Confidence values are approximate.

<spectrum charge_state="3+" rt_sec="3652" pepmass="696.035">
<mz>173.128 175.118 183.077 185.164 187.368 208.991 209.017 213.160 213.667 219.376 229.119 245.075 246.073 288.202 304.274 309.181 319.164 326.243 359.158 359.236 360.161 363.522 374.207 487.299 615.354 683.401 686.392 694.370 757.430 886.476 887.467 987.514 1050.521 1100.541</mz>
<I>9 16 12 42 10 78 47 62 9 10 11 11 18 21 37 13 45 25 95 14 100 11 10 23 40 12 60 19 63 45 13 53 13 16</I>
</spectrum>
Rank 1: IVILDEVDAMTEAAQQALR 0.99
Explained intensity: 48% | Cleavages seen: 12 of 18 | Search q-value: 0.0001 | From protein: Putative replication factor C subunit 4 (TGGT1_210960, S7UKN7) | Protein's organism: Toxoplasma gondii | Measured neutral mass: 2085.083 Da | Order not shown by the fragments: I1-V2, L4-E6, V7-M10
Fragment assignments: 175.118 = y1 | 185.164 = a2 | 213.160 = b2 | 229.119 = int(LD) | 245.075 = int(DE) | 288.202 = y2 | 326.243 = b3 | 359.236 = y3 | 487.299 = y4 | 615.354 = y5 | 683.401 = b6 | 686.392 = y6 | 757.430 = y7 | 886.476 = y8 | 987.514 = y9 | 1100.541 = y10-H2O

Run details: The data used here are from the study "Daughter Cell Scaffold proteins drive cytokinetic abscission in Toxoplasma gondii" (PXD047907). This one is from Toxoplasma gondii GT1. Sample details: material: tachyzoites. The proteins had been digested by trypsin. MS/MS acquired on Q Exactive.